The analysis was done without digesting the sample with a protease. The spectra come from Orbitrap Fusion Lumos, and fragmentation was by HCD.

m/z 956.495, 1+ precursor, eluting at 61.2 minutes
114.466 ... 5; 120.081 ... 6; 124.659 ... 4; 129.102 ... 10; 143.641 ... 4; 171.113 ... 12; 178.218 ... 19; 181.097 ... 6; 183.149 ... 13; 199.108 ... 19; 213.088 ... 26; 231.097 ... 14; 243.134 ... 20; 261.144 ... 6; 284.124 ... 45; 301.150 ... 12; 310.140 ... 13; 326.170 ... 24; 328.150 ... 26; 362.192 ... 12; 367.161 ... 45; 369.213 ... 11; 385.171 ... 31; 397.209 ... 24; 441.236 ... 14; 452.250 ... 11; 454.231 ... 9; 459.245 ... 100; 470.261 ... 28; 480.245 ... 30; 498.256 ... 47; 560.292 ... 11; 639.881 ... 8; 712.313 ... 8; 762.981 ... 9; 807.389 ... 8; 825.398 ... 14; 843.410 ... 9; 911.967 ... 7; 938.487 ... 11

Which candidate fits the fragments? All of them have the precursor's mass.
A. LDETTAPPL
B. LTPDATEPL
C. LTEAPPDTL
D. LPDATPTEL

D
Matching b and y ions: 2 for A, 4 for B, 2 for C and 9 for D.

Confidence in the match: 0.99
Peaks accounted for: 171.113 (TP-CO internal), 181.097 (TP-H2O internal), 183.149 (a2), 199.108 (TP internal), 213.088 (PD internal), 231.097 (TE internal), 243.134 (y2-H2O), 261.144 (y2), 284.124 (PDA internal), 310.140 (PTE-H2O internal), 326.170 (b3), 328.150 (PTE internal), 362.192 (y3), 369.213 (a4), 385.171 (PDAT internal), 397.209 (b4), 441.236 (y4-H2O), 459.245 (y4), 470.261 (a5), 480.245 (b5-H2O), 498.256 (b5), 560.292 (y5), 807.389 (b8-H2O), 825.398 (b8), 843.410 (y8), 938.487 (p-H2O)